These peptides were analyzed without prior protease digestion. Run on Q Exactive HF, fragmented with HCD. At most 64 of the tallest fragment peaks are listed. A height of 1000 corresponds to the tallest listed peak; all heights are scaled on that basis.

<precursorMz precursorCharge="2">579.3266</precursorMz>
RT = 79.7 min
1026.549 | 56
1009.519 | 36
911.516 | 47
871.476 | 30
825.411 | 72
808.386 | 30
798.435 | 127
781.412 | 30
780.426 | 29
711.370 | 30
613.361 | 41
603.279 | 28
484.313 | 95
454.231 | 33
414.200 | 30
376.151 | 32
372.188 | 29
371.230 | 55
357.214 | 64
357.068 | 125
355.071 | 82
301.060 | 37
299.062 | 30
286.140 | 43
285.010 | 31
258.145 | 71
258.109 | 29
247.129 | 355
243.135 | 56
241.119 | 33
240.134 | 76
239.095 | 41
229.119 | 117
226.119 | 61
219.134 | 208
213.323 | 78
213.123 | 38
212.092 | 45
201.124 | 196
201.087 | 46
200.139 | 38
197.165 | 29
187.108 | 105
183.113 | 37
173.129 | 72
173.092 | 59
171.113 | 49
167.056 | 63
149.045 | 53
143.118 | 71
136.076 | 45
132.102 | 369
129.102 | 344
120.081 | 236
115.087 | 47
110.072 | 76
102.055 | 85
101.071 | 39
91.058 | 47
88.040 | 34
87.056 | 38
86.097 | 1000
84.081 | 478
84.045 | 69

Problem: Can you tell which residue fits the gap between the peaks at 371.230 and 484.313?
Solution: A residue mass of 113.084, that of leucine or isoleucine (L/I), matches the observed gap of 113.083.

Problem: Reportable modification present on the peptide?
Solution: No modifications to list.

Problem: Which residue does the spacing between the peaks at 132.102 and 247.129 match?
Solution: They sit 115.027 apart, and that matches aspartate (D) (residue mass 115.027).

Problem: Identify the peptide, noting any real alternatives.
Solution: KEIIEQGIDL [99%]

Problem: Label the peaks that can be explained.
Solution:
84.05: imm(E-H2O)
84.08: imm(K-NH3)
86.10: imm(L/I)
88.04: imm(D)
101.07: imm(Q)
102.06: imm(E)
132.10: y1
143.12: GI-CO internal
171.11: GI internal
229.12: y2-H2O
240.13: b2-H2O
241.12: b2-NH3
243.14: EI internal
247.13: y2
258.11: EQ internal
258.15: b2
286.14: GID internal
371.23: b3
414.20: QGID internal
484.31: b4
613.36: b5
780.43: b7-H2O
781.41: b7-NH3
798.44: b7
911.52: b8
1009.52: b9-NH3
1026.55: b9

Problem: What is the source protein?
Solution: Brefeldin A-inhibited guanine nucleotide-exchange protein 1 (ARFGEF1, Q9Y6D6), residues 699 to 708.

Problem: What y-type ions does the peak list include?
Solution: y1 and y2.

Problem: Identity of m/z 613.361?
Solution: At m/z 613.361 the ion is b5, which denotes the first 5 residues (KEIIE), charge 1+.